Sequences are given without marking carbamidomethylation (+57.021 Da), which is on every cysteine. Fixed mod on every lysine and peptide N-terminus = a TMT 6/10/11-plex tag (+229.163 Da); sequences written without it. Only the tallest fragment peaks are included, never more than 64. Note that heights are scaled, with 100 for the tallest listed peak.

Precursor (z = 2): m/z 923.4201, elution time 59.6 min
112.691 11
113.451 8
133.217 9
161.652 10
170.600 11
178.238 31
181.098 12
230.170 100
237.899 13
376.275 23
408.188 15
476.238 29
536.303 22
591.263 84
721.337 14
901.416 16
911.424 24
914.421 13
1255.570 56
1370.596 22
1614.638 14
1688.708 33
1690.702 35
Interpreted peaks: y1 +K 376.275, y2 +C 536.303, y5 +SCQ 911.424, y8 +GTW 1255.570, y9 +D 1370.596, b2 +MD 476.238, b3 +D 591.263, intact tag 230.170
Candidate: MDDGTWSCQCK [0.99]
PTMs: only the fixed ones
Formula: C70[13C]8H122N18[15N]2O25S3
Error: -0.3 ppm
Explained intensity: 59%
Bond coverage: 5 of 10
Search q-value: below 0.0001
Precursor neutral mass: 1844.826 Da

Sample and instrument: organism=Felis catus. Recorded for this sample: material: kidney cortex. The peptides result from digestion with trypsin. The mass spectrometer was Orbitrap Fusion Lumos.